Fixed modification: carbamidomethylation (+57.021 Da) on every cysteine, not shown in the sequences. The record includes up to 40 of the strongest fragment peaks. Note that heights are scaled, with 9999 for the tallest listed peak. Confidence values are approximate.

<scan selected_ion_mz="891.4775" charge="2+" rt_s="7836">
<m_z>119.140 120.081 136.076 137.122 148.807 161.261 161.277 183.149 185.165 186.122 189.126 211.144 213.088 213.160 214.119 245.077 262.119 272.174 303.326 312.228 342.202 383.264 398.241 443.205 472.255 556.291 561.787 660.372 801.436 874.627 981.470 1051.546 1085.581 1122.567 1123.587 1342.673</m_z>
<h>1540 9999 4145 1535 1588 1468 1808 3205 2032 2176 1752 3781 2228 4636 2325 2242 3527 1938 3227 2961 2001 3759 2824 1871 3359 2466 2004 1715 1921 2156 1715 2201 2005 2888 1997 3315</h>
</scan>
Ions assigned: y2 +VA (189.126), y6 (660.372), b2 +VI (213.160), b3 +V (312.228), b4 +A (383.264), b10 (1051.546), b11 +A (1122.567), a2 (185.165), int(VAIN) (398.241), int(PIFN) (472.255), Imm-F (120.081)
Peptide candidates:
- VIVAINNDPDAPIFNVA - very likely
Molecular formula: C81H128N20O25
Calculated monoisotopic mass: 1780.9359 Da
Intensity explained: 40%
Cleavages seen: 6 of 16
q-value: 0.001
Peptide ends: one end was not made by the enzyme
Stretches of unproven order: V1-I2, I5-D10, P12-N15, V16-A17

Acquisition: The protease here was trypsin. Peptide fragmentation: HCD.